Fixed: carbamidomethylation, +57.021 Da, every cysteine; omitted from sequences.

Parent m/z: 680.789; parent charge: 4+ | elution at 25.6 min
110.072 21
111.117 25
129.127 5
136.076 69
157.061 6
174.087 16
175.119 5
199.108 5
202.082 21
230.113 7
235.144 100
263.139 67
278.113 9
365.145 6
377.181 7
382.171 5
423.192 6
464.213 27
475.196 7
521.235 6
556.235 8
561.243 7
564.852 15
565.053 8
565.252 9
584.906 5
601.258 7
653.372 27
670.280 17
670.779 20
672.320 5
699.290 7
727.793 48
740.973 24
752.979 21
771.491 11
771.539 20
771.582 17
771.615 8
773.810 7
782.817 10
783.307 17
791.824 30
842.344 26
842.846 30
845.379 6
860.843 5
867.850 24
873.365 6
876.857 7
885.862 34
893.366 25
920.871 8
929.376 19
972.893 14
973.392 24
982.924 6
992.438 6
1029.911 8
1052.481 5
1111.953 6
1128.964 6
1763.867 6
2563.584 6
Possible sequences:
#1 VYNSPTNSSSTQDSMEVGHSHHSMT [very high, 99%]
Mods: none
Monoisotopic mass: 2719.1239 Da
Explained intensity: 72%
Protein match: Dual specificity tyrosine-phosphorylation-regulated kinase 1A (DYRK1A, Q13627)
Species: Homo sapiens
Neutral mass: 2719.127 Da
Explained peaks: 110.072 [imm(H)], 136.076 [imm(Y)], 174.087 [NS-CO internal], 199.108 [PT internal], 202.082 [NS internal], 230.113 [TQ internal], 235.144 [a2+], 263.139 [b2+], 278.113 [YN internal], 365.145 [YNS internal], 377.181 [b3+], 464.213 [b4+], 475.196 [y4+], 561.243 [y10++], 670.280 [y12++], 670.779 [y12++ isotope], 699.290 [y6+], 727.793 [y13++], 752.979 [y21+++], 782.817 [y14-H2O++], 783.307 [y14-NH3++], 791.824 [y14++], 842.344 [y15++], 842.846 [y15++ isotope], 845.379 [b8-H2O+], 876.857 [y16-H2O++], 885.862 [y16++], 893.366 [y8+], 920.871 [y17-NH3++], 929.376 [y17++], 972.893 [y18++], 973.392 [y18++ isotope], 992.438 [y9+], 1029.911 [y19++], 1128.964 [y21++]

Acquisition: The sample originates from Homo sapiens. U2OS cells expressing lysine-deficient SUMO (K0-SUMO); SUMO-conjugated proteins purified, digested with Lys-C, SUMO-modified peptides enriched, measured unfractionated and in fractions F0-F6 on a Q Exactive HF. Recorded for this sample: strain: U2OS; material: cells; extract: SUMO-modified peptides enriched; method: Q Exactive HF, fractionated; fraction: fraction 2. Precursors were fragmented using HCD.